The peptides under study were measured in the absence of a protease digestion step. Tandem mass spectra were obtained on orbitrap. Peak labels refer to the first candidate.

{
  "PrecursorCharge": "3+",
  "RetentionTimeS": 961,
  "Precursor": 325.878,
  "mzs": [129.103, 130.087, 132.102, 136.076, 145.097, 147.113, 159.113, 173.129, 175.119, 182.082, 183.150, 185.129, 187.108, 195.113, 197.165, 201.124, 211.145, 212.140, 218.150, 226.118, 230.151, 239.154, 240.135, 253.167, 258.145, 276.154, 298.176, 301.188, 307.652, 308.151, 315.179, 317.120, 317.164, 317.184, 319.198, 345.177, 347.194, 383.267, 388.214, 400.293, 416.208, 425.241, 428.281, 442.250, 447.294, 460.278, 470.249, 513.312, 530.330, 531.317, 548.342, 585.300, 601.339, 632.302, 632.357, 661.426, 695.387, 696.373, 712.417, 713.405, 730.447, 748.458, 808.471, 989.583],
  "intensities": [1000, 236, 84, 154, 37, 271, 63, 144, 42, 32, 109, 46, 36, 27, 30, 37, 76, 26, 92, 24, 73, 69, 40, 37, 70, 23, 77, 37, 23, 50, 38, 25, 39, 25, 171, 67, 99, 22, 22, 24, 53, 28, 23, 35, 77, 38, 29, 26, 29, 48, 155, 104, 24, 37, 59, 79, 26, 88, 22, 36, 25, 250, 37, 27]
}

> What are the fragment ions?
y1+ +K 147.113
y2+ +A 218.150
y3+ +T 319.198
y4+ +K 447.294
y5+ +T 548.342
y6+ +L 661.426
y7+ +S 748.458
y1-H2O+ 129.103
y1-NH3+ 130.087
y2-NH3+ 201.124
y3-H2O+ 301.188
y5-H2O+ 530.330
y5-NH3+ 531.317
y7-H2O+ 730.447
b2-NH3+ 211.145
b3-NH3+ 298.176

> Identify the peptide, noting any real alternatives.
  KVSLTKTAK (99%)

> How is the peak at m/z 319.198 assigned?
The signal at m/z 319.198 corresponds to y3+, namely the last 3 residues (TAK), charge 1+.

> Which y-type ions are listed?
y1, y2, y3, y4, y5, y6 and y7.